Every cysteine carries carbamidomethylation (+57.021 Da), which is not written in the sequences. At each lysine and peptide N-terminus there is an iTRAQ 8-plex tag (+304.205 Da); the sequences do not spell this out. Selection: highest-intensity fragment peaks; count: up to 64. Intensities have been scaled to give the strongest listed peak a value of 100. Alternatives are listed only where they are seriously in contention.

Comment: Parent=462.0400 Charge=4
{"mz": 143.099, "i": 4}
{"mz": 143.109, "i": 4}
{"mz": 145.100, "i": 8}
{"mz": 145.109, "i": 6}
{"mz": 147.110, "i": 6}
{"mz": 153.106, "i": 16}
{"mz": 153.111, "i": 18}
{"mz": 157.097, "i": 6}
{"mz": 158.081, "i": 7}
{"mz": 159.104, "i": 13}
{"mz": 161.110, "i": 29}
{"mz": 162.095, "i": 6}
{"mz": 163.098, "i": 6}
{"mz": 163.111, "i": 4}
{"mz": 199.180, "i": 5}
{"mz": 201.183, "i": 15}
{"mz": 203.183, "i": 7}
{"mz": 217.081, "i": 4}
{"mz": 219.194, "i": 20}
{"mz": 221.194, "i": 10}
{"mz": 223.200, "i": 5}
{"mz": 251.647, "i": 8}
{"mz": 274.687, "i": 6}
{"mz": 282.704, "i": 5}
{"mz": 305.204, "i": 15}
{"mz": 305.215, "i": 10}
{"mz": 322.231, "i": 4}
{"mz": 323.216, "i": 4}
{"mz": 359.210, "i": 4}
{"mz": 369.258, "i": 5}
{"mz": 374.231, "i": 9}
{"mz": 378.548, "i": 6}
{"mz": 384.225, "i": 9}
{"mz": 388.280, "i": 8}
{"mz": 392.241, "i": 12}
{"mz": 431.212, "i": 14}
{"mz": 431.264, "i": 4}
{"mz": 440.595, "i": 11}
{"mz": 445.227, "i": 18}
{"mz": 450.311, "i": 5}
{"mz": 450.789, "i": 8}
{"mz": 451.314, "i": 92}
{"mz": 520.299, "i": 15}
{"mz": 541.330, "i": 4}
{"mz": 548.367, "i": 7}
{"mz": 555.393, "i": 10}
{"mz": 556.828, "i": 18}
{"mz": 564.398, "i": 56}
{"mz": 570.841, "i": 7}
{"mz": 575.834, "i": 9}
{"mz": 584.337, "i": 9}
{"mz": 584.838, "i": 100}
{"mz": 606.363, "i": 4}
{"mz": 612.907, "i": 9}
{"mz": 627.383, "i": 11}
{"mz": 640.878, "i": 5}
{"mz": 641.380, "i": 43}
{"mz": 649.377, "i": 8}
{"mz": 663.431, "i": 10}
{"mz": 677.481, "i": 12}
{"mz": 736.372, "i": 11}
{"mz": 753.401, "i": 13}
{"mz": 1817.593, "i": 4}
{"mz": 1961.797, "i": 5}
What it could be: {"SQTDKLIK": "99%"}
PTMs: only the fixed ones
Chemical formula: C61[13C]21H145N20[15N]3O23
Intensity explained: 49%
Backbone bonds with an ion: 7 of 7
Order not fixed by the main ion series: none
Peak annotations: 451.314 y1, 564.398 y2, 282.704 y2²⁺, 677.481 y3, 555.393 y4²⁺, 612.907 y5²⁺, 663.431 y6²⁺, 392.241 b1, 520.299 b2, 736.372 b4, 584.838 b5²⁺, 641.380 b6²⁺, 575.834 b5-H2O²⁺, 217.081 int(TD), 649.377 int(TDK), 305.215 cleaved tag

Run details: Origin (species): Phaeodactylum tricornutum. Tandem mass spectra were obtained on LTQ Orbitrap Velos.